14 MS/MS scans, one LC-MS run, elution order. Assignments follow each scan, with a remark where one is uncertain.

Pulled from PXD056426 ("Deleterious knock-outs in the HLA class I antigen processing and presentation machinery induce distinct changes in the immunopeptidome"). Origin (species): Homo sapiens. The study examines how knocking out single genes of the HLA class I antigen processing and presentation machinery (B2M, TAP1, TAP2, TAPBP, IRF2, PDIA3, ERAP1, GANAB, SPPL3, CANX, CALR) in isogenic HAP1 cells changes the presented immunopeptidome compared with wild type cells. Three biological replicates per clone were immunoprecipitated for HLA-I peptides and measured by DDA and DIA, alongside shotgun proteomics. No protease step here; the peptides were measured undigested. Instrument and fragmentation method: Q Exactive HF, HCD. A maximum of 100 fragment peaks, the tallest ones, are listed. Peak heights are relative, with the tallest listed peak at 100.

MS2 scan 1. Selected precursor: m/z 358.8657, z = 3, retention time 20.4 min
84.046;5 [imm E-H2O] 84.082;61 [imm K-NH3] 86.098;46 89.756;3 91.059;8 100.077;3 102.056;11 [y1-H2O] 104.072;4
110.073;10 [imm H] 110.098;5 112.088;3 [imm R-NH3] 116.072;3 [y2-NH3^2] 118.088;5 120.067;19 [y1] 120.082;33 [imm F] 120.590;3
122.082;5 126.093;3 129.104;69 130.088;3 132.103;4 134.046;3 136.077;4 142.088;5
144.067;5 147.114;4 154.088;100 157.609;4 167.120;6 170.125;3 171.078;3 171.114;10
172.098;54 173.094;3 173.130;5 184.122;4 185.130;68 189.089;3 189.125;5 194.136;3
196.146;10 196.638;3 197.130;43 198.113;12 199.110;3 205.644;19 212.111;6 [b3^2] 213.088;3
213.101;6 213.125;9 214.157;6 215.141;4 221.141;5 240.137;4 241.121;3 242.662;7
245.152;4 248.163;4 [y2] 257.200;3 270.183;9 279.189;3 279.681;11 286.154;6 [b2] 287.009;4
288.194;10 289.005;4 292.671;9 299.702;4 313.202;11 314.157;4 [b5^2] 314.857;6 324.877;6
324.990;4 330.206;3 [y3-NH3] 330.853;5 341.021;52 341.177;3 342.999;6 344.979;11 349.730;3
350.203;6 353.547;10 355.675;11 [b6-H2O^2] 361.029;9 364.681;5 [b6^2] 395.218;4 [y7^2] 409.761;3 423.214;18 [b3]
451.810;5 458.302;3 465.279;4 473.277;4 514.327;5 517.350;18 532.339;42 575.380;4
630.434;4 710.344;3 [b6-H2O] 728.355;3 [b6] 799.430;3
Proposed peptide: REHFGTVKT (prob. 90%)
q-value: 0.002 | Protein's organism: Homo sapiens

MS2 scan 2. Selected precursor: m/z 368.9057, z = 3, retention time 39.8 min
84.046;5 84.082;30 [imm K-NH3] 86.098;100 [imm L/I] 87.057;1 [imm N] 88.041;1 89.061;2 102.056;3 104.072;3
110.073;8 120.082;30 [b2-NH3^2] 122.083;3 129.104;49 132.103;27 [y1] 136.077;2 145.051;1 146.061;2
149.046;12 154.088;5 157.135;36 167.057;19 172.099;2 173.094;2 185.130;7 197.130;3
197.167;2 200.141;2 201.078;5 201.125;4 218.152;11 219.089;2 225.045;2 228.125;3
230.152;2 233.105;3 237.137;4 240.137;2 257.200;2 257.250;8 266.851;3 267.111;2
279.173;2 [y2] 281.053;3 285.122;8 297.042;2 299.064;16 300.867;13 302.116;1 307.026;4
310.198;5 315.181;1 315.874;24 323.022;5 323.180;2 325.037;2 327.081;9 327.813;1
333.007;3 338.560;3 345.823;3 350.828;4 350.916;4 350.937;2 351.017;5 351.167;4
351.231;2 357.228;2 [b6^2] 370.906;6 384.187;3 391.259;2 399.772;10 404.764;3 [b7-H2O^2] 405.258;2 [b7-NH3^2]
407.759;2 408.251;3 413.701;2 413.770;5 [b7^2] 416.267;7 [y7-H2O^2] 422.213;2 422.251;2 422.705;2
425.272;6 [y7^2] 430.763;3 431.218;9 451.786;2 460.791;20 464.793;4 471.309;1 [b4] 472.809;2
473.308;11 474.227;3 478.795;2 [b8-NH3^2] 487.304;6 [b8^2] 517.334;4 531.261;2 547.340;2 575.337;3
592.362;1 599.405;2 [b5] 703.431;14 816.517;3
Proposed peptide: RVSKKNIFL (prob. 99%)
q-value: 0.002 | Protein's organism: Homo sapiens

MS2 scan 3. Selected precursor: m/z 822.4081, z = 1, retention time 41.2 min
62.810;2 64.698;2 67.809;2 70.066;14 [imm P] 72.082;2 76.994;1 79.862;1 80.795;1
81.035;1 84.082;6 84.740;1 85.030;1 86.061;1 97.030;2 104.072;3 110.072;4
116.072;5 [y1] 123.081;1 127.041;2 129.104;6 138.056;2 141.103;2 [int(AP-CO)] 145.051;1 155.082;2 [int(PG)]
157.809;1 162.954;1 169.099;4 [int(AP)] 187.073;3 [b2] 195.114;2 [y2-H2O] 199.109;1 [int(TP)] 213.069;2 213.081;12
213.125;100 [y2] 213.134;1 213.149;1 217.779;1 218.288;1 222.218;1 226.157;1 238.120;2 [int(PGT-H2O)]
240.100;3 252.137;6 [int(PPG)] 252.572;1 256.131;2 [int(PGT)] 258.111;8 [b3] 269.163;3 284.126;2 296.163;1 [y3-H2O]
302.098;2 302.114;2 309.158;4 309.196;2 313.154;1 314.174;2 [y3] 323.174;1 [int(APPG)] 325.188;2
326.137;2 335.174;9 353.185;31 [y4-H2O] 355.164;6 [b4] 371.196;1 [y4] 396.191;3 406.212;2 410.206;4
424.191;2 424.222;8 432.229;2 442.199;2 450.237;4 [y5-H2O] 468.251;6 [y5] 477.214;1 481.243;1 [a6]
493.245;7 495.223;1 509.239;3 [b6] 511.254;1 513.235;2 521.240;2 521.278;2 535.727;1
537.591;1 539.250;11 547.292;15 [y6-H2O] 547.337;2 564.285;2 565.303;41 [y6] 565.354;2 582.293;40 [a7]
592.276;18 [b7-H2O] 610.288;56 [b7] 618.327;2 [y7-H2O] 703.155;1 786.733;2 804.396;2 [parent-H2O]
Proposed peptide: GEAPPGTPP (prob. 80%); or DAAPPSAPP (prob. 20%)
The fragments do not clearly separate these candidates.

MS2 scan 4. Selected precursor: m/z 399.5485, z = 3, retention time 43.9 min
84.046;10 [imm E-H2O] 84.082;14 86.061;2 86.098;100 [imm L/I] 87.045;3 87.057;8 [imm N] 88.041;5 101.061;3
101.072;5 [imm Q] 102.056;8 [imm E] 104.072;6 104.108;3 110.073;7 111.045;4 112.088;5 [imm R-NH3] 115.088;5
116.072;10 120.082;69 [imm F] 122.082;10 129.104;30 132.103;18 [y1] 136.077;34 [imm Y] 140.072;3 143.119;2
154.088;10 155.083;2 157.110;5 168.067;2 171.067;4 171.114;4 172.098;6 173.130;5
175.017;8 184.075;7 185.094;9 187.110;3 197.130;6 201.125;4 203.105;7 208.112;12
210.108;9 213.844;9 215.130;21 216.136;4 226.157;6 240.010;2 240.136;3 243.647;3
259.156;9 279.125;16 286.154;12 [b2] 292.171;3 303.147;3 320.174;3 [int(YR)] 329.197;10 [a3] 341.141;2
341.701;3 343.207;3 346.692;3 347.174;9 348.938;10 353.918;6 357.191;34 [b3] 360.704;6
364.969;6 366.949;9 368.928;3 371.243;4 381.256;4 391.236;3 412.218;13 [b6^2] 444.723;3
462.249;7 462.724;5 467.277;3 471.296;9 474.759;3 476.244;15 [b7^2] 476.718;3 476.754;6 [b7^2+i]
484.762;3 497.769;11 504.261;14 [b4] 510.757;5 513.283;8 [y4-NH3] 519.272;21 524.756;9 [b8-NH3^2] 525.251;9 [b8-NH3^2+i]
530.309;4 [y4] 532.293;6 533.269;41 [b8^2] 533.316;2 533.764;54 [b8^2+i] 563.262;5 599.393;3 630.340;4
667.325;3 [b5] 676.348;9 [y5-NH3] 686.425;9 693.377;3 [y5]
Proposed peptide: REAFYRQNL (prob. 99%)
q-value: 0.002

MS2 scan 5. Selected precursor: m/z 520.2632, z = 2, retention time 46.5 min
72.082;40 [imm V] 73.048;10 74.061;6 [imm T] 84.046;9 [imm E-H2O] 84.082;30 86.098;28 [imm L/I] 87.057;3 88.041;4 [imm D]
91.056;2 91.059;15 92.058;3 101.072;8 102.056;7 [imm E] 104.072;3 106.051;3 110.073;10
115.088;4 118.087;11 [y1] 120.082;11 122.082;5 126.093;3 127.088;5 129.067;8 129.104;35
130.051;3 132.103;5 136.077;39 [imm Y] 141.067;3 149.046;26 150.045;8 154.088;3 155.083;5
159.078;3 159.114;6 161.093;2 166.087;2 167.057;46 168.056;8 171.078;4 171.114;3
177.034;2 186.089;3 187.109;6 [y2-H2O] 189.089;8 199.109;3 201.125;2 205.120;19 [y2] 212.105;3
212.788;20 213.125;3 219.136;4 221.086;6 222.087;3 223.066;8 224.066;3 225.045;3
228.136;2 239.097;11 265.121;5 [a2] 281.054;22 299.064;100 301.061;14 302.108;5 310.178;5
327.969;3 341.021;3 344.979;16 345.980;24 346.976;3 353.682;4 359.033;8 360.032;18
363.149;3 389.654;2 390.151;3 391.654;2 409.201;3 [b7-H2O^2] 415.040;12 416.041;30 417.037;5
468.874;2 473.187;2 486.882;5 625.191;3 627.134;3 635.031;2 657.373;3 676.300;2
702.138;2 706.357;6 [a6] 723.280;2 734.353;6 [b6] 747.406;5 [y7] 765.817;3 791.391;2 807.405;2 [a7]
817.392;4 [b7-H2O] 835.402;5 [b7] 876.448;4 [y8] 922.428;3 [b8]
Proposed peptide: YEDRGITSV (prob. 99%)
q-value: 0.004 | Protein's organism: Homo sapiens

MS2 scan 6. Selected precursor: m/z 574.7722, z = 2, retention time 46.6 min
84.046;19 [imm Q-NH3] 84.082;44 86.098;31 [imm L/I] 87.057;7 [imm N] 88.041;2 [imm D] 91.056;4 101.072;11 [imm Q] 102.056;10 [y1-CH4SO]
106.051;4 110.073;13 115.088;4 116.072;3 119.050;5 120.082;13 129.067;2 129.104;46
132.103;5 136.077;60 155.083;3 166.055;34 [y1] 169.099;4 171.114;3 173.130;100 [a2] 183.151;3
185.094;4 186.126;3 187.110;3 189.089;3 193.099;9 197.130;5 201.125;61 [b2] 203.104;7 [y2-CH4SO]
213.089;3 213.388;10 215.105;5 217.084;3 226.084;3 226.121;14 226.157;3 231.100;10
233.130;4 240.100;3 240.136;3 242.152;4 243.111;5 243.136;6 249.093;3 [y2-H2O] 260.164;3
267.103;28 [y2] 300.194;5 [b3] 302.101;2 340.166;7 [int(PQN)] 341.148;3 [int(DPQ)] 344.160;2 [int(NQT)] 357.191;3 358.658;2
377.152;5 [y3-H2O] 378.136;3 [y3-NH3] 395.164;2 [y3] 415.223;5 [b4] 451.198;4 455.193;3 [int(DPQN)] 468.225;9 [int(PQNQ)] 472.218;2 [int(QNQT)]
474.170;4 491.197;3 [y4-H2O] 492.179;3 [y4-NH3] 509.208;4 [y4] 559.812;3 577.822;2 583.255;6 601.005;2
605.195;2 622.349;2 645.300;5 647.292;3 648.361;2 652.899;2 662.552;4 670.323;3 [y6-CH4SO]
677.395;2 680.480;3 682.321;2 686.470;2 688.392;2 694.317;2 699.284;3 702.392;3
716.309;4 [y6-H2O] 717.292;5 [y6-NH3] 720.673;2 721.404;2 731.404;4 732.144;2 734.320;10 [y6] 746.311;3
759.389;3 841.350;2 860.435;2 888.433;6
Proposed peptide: SIVDPQNQTM[+15.9949] (prob. 99%)
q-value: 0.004 | Protein's organism: Homo sapiens

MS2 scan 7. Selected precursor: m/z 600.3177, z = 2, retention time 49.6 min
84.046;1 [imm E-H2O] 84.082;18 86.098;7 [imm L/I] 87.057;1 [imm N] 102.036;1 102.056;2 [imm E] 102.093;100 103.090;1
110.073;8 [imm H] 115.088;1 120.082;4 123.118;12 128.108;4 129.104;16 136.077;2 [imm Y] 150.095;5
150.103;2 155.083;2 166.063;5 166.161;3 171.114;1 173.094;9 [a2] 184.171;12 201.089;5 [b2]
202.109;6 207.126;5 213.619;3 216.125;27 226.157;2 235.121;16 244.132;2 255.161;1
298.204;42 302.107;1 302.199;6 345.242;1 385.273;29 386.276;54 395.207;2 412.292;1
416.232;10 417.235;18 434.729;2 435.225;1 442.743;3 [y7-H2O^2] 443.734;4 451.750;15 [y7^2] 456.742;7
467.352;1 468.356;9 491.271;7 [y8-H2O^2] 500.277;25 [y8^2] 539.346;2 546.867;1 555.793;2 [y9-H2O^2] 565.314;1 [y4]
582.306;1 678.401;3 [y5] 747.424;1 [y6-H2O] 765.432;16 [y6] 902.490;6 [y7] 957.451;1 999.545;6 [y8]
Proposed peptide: AEPHSLRYNL (prob. 99%)
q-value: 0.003

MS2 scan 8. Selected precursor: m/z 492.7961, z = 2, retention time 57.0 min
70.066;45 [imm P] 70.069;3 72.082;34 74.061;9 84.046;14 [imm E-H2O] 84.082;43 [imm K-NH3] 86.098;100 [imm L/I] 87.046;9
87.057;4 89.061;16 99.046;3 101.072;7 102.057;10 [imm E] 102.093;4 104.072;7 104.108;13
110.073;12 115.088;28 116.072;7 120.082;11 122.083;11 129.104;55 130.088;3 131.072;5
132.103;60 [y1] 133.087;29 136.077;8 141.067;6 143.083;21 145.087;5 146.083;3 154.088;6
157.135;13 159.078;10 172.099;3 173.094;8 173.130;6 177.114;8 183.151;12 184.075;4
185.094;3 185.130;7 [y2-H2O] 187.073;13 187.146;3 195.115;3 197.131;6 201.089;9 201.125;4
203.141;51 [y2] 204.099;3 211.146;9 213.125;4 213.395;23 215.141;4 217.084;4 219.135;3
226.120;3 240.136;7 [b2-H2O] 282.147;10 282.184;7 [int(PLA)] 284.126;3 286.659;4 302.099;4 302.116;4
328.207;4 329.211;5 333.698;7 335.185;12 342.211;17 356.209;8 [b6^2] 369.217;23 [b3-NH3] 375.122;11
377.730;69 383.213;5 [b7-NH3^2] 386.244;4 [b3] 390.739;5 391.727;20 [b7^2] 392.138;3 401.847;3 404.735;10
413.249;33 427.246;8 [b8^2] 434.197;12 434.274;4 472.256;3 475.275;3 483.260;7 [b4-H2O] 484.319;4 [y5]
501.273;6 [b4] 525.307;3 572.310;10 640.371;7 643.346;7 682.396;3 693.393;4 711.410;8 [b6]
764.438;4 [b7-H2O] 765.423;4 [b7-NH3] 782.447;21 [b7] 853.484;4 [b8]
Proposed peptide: KEKDPLAAL (prob. 99%)
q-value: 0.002 | Protein's organism: Homo sapiens

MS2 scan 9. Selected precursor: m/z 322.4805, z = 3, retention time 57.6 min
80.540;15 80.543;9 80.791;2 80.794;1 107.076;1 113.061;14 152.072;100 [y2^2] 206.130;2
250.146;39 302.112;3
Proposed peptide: SQSSWSHF (prob. 60%); or something else (prob. 40%)

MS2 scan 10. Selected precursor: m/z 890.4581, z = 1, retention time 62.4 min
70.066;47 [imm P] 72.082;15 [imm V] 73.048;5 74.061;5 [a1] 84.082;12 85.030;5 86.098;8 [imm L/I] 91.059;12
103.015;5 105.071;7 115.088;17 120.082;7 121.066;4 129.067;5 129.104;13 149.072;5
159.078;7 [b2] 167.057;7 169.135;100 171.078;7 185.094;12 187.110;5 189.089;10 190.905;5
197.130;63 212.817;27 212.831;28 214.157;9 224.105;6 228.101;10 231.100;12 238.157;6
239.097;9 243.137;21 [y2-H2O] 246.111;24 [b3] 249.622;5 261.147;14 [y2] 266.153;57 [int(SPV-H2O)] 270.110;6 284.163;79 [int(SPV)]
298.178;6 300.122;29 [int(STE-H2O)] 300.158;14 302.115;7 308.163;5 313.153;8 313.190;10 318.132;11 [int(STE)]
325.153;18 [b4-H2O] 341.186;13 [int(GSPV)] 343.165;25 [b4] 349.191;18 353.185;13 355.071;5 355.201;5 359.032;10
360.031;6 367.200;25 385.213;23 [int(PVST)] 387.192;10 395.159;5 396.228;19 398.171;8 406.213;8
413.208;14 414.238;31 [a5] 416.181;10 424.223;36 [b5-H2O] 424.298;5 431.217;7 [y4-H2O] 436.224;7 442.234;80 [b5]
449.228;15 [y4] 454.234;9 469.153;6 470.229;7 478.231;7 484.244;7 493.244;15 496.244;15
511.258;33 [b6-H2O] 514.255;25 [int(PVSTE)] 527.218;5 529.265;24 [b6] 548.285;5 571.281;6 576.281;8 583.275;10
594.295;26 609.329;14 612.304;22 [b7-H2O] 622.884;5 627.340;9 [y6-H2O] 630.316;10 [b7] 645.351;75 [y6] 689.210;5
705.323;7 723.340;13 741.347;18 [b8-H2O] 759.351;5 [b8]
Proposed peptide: TGSPVSTEL (prob. 99%)
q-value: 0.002 | Protein's organism: Homo sapiens

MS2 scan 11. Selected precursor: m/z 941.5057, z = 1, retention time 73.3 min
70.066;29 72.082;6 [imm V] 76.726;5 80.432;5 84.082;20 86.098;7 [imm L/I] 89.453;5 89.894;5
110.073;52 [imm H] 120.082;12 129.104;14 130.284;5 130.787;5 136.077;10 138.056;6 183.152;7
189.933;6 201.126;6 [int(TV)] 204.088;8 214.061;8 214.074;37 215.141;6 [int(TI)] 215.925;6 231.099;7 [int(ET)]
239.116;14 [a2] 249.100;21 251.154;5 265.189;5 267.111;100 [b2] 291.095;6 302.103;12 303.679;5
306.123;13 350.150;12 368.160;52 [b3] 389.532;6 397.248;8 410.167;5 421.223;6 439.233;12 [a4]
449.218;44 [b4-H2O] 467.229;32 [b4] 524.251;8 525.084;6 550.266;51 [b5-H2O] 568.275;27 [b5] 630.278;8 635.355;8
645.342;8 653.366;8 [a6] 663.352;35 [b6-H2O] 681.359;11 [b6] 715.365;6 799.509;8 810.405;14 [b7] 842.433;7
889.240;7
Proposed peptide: HETVTIEL (prob. 99%)
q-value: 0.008 | Protein's organism: Homo sapiens

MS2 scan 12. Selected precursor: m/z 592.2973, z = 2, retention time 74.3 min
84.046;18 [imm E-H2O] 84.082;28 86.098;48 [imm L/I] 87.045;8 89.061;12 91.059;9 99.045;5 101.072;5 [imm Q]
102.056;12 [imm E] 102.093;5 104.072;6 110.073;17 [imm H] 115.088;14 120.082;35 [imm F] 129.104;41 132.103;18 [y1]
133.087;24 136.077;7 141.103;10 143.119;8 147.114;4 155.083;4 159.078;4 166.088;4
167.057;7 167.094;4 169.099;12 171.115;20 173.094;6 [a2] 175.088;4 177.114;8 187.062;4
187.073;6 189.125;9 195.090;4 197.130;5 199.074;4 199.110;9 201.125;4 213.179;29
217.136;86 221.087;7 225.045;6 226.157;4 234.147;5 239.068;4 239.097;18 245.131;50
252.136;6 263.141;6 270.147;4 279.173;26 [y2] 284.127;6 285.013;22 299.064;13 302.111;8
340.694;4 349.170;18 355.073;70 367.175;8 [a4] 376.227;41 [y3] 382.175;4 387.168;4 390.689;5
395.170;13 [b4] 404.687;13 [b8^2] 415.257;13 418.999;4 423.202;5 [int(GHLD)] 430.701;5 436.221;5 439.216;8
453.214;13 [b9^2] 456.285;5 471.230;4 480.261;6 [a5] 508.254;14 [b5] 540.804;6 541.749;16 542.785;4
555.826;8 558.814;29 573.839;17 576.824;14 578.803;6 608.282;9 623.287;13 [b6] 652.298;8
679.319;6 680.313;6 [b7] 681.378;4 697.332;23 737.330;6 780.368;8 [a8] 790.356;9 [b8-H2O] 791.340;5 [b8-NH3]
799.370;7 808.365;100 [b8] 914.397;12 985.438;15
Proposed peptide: AEGHLDGQPFL (prob. 99%)
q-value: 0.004 | Protein's organism: Homo sapiens

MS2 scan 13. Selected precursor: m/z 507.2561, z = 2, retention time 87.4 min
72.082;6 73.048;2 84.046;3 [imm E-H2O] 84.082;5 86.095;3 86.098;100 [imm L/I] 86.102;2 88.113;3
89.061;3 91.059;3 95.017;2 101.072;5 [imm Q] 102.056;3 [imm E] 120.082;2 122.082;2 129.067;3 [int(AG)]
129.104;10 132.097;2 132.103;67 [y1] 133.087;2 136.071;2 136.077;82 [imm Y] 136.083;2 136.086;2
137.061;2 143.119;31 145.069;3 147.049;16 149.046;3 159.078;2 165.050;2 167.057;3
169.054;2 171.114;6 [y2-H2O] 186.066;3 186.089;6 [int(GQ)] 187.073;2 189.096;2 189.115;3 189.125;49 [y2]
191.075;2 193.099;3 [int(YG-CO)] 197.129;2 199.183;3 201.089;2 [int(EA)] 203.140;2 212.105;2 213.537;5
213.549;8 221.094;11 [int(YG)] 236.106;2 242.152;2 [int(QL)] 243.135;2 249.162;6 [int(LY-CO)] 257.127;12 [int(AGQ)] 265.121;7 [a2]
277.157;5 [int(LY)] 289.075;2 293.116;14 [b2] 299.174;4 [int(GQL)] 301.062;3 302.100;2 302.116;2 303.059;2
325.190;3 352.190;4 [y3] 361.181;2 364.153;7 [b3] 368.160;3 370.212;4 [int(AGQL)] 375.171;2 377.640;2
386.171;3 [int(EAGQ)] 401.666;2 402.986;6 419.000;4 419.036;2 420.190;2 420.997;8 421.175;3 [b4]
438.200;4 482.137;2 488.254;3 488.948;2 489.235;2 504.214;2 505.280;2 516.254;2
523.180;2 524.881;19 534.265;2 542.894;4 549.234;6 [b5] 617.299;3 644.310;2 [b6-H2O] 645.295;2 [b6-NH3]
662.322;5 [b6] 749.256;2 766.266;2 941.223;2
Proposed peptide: YEAGQLYGL (prob. 99%)
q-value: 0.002 | Protein's organism: Homo sapiens

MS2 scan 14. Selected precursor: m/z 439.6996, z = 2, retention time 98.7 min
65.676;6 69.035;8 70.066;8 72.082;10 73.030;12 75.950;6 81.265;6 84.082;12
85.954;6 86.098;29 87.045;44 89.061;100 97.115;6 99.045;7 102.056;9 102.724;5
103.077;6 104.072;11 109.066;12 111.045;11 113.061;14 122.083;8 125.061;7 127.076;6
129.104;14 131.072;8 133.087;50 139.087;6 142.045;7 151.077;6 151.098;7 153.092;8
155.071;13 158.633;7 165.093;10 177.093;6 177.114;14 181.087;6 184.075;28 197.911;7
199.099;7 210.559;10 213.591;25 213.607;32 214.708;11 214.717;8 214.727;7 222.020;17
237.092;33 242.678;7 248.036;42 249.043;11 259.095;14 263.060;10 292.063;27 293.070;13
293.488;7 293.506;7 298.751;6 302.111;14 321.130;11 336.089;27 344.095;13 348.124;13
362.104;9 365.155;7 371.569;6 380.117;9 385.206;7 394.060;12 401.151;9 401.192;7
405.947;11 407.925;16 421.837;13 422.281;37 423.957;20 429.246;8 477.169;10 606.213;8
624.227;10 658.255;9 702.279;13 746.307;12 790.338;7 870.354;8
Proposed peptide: not identified